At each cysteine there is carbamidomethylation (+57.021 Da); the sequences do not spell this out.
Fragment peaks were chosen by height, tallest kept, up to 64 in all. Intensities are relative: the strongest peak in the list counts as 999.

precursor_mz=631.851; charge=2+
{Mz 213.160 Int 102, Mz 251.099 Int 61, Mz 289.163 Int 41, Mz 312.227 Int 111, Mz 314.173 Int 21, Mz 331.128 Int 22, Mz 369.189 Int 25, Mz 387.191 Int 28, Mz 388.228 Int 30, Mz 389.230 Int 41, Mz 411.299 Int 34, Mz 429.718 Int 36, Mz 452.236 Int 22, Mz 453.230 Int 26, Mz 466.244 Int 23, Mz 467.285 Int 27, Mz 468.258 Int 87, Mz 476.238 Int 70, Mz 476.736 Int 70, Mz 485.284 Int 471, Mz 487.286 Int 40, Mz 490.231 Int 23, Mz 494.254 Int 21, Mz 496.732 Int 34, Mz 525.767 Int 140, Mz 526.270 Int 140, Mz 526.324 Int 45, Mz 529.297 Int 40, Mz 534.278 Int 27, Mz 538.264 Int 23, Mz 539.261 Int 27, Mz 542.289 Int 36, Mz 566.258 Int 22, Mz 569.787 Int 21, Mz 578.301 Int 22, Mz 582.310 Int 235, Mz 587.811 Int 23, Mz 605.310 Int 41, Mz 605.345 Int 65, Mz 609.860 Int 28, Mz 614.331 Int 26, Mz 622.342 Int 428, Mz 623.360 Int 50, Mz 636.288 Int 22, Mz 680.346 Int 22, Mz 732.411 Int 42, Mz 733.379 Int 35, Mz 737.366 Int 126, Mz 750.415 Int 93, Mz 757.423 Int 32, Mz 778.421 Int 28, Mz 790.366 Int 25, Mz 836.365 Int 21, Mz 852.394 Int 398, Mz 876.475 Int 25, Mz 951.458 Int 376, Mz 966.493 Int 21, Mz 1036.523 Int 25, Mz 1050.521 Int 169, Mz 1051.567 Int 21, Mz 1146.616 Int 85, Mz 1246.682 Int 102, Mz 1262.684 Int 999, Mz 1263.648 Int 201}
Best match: VLVVDDHPVNR
Match confidence: 99%
Elemental formula: C55H91N17O17
Explained intensity: 74%
Bond coverage: 9 of 10
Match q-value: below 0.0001
Protein match: histidine kinase (CCNA_03171, A0A0H3CCG2)
Protein positions: 720-730
Residues the ladder does not order: N10-R11
Peaks accounted for: 213.160 b(2), 289.163 y(2), 312.227 b(3), 314.173 int VVD, 369.189 y(6) 2+, 388.228 y(3), 411.299 b(4), 468.258 y(4)-NH3, 476.238 y(8) 2+, 476.736 y(8) 2+ iso1, 485.284 y(4), 525.767 y(9) 2+, 526.270 y(9) 2+ iso1, 526.324 b(5), 582.310 y(10) 2+, 605.310 y(5)-NH3, 622.342 y(5), 737.366 y(6), 750.415 a(7), 778.421 b(7), 852.394 y(7), 951.458 y(8), 1050.521 y(9), 1262.684 precursor

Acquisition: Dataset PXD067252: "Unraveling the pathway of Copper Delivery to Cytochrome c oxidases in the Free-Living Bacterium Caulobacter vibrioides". The biological material was derived from Caulobacter vibrioides NA1000. The sample: strain: NA1000; material: whole cells. Enzyme: trypsin. The instrument was timsTOF Pro.